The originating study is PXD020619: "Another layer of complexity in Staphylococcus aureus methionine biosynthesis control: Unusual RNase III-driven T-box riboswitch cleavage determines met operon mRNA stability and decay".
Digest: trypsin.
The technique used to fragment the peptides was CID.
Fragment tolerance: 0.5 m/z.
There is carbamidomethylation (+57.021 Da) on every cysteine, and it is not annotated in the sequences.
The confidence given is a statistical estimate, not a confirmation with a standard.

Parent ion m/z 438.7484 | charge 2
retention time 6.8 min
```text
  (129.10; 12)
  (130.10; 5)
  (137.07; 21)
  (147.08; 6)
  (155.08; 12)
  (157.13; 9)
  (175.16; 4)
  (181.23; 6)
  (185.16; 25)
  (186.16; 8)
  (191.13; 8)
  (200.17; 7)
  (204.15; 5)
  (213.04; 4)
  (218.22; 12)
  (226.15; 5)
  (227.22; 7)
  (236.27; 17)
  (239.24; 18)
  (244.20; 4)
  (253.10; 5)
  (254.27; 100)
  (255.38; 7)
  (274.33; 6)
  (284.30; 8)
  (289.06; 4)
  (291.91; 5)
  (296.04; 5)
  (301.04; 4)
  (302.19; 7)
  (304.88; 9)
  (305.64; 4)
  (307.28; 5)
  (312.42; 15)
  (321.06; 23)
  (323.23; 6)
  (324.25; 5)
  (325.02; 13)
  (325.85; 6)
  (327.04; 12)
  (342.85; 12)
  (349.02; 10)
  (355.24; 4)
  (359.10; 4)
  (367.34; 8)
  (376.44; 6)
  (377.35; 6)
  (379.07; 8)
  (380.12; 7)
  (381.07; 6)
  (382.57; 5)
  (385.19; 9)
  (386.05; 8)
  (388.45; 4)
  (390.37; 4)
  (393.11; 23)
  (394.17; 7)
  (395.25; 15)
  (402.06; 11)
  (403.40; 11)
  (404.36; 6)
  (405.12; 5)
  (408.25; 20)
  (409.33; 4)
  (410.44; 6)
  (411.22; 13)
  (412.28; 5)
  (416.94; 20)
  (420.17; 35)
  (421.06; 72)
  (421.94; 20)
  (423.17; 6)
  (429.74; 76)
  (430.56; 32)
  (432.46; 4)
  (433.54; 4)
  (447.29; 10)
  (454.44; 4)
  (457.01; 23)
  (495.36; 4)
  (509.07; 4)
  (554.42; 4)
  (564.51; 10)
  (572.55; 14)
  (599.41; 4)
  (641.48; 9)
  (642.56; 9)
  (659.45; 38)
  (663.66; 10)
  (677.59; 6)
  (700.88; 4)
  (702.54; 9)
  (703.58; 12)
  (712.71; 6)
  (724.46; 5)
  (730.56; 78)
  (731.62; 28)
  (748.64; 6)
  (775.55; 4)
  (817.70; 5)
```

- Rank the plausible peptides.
  EPTER(+10)VK(+8) (strong, 85%)

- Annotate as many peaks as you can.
  155.08	y_1
254.27	y_2
420.17	y_3
457.01	b_4
137.07	y_1-H2O
429.74	parent-H2O²⁺